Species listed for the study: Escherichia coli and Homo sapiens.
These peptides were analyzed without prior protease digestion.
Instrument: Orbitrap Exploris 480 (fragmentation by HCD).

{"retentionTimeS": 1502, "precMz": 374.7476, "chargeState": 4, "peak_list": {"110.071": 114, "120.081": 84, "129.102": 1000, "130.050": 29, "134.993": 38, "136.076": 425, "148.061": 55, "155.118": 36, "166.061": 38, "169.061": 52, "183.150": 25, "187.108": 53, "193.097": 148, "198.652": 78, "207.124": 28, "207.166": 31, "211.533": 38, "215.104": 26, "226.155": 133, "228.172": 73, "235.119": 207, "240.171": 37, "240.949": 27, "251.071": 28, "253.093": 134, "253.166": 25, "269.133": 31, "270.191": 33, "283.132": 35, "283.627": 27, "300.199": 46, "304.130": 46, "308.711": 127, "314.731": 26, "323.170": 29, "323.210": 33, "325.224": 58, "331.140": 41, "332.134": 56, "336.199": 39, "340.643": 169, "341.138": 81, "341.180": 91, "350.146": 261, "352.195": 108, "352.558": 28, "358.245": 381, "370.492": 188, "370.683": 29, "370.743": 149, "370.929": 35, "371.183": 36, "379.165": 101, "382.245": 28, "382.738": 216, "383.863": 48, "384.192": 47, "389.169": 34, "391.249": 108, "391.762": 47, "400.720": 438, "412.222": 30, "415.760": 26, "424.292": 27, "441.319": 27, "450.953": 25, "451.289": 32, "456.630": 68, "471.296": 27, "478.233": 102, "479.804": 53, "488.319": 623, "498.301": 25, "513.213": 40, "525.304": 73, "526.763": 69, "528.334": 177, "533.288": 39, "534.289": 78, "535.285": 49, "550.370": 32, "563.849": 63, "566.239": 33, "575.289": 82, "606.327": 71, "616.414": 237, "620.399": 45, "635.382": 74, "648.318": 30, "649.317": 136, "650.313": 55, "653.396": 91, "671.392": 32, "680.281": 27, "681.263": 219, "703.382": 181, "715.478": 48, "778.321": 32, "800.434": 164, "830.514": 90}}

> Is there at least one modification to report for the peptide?
No modification to report.

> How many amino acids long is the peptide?
13 residues in total.

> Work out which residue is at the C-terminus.
S, that is, serine.

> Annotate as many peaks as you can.
y(4) (488.319) | y(5) (616.414) | y(5)++ (308.711) | y(6) (715.478) | y(6)++ (358.245) | y(7) (830.514) | y(7)++ (415.760) | y(8)++ (479.804) | y(9)++ (528.334) | y(9)+++ (352.558) | y(10)++ (563.849) | y(11)++ (620.399) | y(12)+++ (456.630) | b(2)++ (129.102) | b(4) (441.319) | b(7)++ (391.249) | y(4)-NH3 (471.296) | y(5)-NH3++ (300.199) | b(2)-NH3 (240.171) | b(4)-NH3 (424.292) | b(6)-NH3++ (325.224) | b(7)-H2O++ (382.245) | b(7)-NH3++ (382.738) | parent-NH3++++ (370.492) | internal PKD (341.180) | internal APKD (412.222) | parent-NH3++++ M+1 (370.743)

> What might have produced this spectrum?
KKLAPKDVKIRIS
Assignment confidence: 99%
Looks chimeric with: QGYPHDPPKVKCE/4 at m/z 375.18, with y(1) (148.061) | y(2) (251.071) | y(3) (379.165) | y(4) (478.233) | y(5) (606.327) | y(6) (703.382) | y(7) (800.434)